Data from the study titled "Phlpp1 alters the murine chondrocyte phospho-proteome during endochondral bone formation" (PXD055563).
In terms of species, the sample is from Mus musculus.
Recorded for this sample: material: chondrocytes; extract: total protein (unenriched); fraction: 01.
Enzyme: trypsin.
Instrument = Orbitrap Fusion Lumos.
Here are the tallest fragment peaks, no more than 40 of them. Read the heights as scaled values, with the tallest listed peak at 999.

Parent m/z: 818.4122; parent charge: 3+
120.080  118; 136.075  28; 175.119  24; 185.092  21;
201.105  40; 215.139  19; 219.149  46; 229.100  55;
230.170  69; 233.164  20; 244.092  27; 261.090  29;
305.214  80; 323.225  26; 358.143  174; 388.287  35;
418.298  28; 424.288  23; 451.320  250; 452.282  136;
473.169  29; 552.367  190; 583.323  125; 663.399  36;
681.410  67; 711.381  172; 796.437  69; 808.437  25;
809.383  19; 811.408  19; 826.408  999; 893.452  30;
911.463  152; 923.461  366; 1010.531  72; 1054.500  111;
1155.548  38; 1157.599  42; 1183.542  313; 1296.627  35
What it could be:
1. [TMTpro]-FMQDPMEIFVDDETK[TMTpro] [very strong]
Calculated monoisotopic mass: 2452.2151 Da
From protein: Spliceosome RNA helicase Ddx39b (Ddx39b, Q9Z1N5)
Protein's organism: Mus musculus
Observed mass: 2452.215 Da
Order not fixed by the main ion series: none
Annotated peaks:
120.08 immonium F
201.11 int PM-CO
229.10 int PM
244.09 int QD
261.09 int ME
305.21 cleaved tag
358.14 int PME
424.29 a1+
451.32 y1+
452.28 b1+
473.17 int DPME
552.37 y2+
583.32 b2+
663.40 y3-H2O+
681.41 y3+
711.38 b3+
796.44 y4+
809.38 b4-NH3+
826.41 b4+
893.45 y5-H2O+
911.46 y5+
923.46 b5+
1010.53 y6+
1054.50 b6+
1155.55 a7+
1157.60 y7+
1183.54 b7+
1296.63 b8+